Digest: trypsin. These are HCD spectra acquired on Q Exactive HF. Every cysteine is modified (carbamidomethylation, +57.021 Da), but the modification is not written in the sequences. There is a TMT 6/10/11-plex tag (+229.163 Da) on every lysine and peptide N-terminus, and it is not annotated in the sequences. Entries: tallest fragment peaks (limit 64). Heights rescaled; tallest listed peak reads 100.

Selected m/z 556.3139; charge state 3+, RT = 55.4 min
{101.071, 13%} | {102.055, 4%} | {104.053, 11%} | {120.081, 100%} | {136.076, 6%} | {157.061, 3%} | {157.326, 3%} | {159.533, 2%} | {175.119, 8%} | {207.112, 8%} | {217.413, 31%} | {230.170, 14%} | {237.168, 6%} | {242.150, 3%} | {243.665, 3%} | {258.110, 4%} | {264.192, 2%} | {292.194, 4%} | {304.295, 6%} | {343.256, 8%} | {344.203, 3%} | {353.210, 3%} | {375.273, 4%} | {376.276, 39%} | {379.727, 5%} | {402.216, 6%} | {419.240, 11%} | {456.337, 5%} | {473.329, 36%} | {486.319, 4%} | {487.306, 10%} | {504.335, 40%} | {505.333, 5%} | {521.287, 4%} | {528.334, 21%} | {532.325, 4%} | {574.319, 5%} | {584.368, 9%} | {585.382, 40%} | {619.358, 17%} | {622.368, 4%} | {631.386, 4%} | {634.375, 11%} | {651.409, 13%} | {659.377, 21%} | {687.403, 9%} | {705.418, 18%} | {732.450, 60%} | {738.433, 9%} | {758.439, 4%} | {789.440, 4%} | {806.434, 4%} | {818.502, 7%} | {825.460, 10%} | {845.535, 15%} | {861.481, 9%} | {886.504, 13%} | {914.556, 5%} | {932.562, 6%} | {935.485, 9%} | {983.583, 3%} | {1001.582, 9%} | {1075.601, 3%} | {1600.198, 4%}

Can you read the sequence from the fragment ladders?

Charge 3+ and m/z 556.3139 put the neutral mass of the precursor at 1665.920 Da.

y series read C-terminus first; origin at water plus a proton (19.018):
y1 175.119: +156.101 = R
y3 419.240: +244.121 = a gap that fits F + P, or L/I + M (order open)
y4 532.325: +113.085 = L/I
y5 619.358: +87.033 = S
y6 732.450: +113.092 = L/I
y7 861.481: +129.031 = E
Going from the last y ion to the whole peptide (MH+): 805.45 = a gap of unknown composition

The b-ion series, read from the N-terminus, with a start of 1.007 (one proton):
b1 343.256: +342.249 = L/I with the terminal +229.16
b3 528.334: +185.078 = a gap that fits A + N, or G + Q (order open)
b4 659.377: +131.043 = M
b5 806.434: +147.057 = F
b6 935.485: +129.051 = E

Result: L[gap 185.078]MFELSL[gap 244.121]R, incomplete where a mass is shown. L = Leu or Ile.

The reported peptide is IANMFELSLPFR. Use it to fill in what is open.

AN accounts for the 185.078 gap (calc. 185.080).
PF accounts for the 244.121 gap (calc. 244.121).
The peptide's calculated mass is 1665.912 Da.

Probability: 0.99
Fragment ions: 175.119 y1, 419.240 y3, 532.325 y4, 619.358 y5, 732.450 y6, 861.481 y7, 343.256 b1, 528.334 b3, 659.377 b4, 806.434 b5, 935.485 b6, 402.216 y3-NH3, 102.055 imm E, 104.053 imm M, 120.081 imm F, 230.170 cleaved tag
Another precursor seems to contribute: YGALALQEIFDGIQPK/4 at m/z 556.07, with 376.276 y1, 473.329 y2, 634.375 b4, 705.418 b5, 818.502 b6, 1075.601 b8